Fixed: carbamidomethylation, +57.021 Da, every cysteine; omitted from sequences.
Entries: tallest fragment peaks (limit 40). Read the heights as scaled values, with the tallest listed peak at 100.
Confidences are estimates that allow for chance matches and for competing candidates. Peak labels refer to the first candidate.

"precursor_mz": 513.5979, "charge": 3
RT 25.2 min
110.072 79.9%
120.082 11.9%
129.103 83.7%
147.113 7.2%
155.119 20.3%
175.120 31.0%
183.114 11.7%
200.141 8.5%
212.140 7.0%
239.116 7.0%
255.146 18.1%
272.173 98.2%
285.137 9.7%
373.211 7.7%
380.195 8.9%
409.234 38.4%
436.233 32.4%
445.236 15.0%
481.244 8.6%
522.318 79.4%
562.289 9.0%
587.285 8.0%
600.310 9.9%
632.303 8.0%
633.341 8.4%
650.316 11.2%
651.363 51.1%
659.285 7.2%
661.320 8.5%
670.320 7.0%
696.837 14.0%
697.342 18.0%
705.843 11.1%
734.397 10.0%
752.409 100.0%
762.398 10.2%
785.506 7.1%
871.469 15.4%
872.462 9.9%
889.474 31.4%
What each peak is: imm. H at 110.072, imm. F at 120.082, y1+ at 175.120, b2-NH3+ at 183.114, b2+ at 200.141, HT internal at 239.116, y2-NH3+ at 255.146, y2+ at 272.173, FH internal at 285.137, ELH internal at 380.195, y3+ at 409.234, y7-H2O++ at 436.233, y7++ at 445.236, HTEL internal at 481.244, y4+ at 522.318, y9++ at 562.289, b6-H2O+ at 632.303, y5-H2O+ at 633.341, b6+ at 650.316, y5+ at 651.363, y11-H2O++ at 661.320, y11++ at 670.320, y12-H2O++ at 696.837, y12-NH3++ at 697.342, y12++ at 705.843, y6-H2O+ at 734.397, y6+ at 752.409, y7-H2O+ at 871.469, y7+ at 889.474
Peptide call: KATDSFHTELHPR
Match confidence: almost certain
Other contenders: none found
Precursor mass error: +5.3 ppm
Share of listed intensity explained: 81%
Backbone bonds with an ion: 10 of 12
Order not shown by the fragments: T3-D4, S5-F6

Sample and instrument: Material from Homo sapiens was analysed. Acquired with HCD fragmentation.